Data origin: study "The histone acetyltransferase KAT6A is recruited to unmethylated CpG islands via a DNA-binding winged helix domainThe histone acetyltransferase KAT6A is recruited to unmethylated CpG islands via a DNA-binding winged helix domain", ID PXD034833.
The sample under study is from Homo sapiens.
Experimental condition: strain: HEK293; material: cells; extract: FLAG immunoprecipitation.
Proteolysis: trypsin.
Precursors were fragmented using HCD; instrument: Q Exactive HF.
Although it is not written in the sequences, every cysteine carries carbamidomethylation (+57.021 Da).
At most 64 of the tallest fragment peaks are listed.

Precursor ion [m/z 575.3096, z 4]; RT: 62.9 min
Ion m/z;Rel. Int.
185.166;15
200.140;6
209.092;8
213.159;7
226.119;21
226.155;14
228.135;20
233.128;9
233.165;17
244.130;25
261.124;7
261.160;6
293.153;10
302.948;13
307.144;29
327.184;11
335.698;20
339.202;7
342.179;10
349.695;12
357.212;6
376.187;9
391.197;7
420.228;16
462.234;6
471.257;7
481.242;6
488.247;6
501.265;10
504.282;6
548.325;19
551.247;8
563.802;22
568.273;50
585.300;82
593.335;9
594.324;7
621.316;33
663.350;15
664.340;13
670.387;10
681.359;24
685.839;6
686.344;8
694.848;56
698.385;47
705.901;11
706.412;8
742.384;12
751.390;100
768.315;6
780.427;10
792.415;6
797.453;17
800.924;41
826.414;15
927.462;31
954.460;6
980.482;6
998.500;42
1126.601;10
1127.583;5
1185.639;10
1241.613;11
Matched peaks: 307.144 = y2 | 420.228 = y3 | 548.325 = y4 | 663.350 = y5 | 826.414 = y6 | 927.462 = y7 | 998.500 = y8 | 1126.601 = y9 | 563.802 = y9^2+ | 1241.613 = y10 | 621.316 = y10^2+ | 694.848 = y11^2+ | 751.390 = y12^2+ | 501.265 = y12^3+ | 800.924 = y13^2+ | 244.130 = b2 | 357.212 = b3 | 471.257 = b4 | 585.300 = b5 | 293.153 = b5^2+ | 698.385 = b6 | 349.695 = b6^2+ | 797.453 = b7 | 980.482 = y8-H2O | 685.839 = y11-H2O^2+ | 742.384 = y12-H2O^2+ | 792.415 = y13-NH3^2+ | 226.119 = b2-H2O | 339.202 = b3-H2O | 568.273 = b5-NH3 | 681.359 = b6-NH3 | 780.427 = b7-NH3 | 670.387 = a6 | 185.166 = int LV-CO | 200.140 = int KA | 213.159 = int LV | 228.135 = int LN | 233.165 = int LF-CO | 261.160 = int LF | 342.179 = int LNN | 376.187 = int LFD | 391.197 = int FDK | 462.234 = int FDKA | 504.282 = int LFDK | 686.344 = y11-H2O^2+ isotope
Leading candidate: DKLNNLVLFDKATYDKLCK
Reliability: 0.99
Modified residues: only the fixed ones
Calculated mass: 2297.2090 Da
Error: +0.1 ppm
Matched intensity: 84%
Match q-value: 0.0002
Organism: Homo sapiens
Measured neutral mass: 2297.209 Da